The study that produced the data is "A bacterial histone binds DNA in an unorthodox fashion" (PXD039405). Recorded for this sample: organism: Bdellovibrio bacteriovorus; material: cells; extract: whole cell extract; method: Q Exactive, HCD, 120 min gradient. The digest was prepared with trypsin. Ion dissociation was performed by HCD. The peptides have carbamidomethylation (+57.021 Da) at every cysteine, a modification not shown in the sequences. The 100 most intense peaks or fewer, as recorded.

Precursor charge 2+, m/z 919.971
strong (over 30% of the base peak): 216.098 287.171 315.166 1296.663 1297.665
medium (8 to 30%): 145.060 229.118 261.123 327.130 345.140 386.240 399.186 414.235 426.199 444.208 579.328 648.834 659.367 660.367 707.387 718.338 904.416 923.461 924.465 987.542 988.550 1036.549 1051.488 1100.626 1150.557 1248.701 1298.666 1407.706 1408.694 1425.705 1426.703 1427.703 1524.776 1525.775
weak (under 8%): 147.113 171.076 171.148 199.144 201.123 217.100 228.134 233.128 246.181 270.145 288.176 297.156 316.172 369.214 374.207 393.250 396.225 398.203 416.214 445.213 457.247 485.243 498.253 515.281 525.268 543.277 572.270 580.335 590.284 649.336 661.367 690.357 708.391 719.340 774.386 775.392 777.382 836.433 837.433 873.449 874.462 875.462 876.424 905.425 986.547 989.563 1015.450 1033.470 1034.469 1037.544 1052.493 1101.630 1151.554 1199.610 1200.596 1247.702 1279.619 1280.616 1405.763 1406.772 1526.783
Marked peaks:
* 147.113 = y1
* 246.181 = y2
* 393.250 = y3
* 579.328 = y4
* 707.387 = y5
* 836.433 = y6
* 923.461 = y7
* 1036.549 = y8
* 1199.610 = y9
* 1296.663 = y10
* 648.834 = y10++
* 1425.705 = y11
* 1524.776 = y12
* 145.060 = b2
* 216.098 = b3
* 315.166 = b4
* 414.235 = b5
* 543.277 = b6
* 690.357 = y5-NH3
* 1407.706 = y11-H2O
* 297.156 = b4-H2O
* 396.225 = b5-H2O
* 525.268 = b6-H2O
* 287.171 = a4
* 386.240 = a5
* 515.281 = a6
* 171.148 = VV-CO internal
* 199.144 = VV internal
* 201.123 = LS internal
* 228.134 = GAV internal
* 229.118 = VE internal
* 233.128 = PY-CO internal
* 261.123 = PY internal
* 327.130 = SEQ-H2O internal
* 345.140 = SEQ internal
* 374.207 = PYL internal
* 590.284 = PYLSE internal
* 718.338 = PYLSEQ internal
* 217.100 = b3 M+1
* 288.176 = a4 M+1
* 316.172 = b4 M+1
* 580.335 = y4 M+1
* 649.336 = y10++ M+1
* 708.391 = y5 M+1
* 719.340 = PYLSEQ internal M+1
* 837.433 = y6 M+1
* 924.465 = y7 M+1
* 1037.544 = y8 M+1
* 1297.665 = y10 M+1
* 1298.666 = y10 M+2
* 1426.703 = y11 M+1
* 1427.703 = y11 M+2
* 1525.775 = y12 M+1
* 1526.783 = y12 M+2
Top hit: SGAVVEPYLSEQWFVK, 0.99
Modifications: none; Matched intensity: 71%; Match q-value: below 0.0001; Protein: Valine--tRNA ligase (valS, Q6MQK8); Residues: 351-366; Species: Bdellovibrio bacteriovorus; Residues the ladder does not order: S1-G2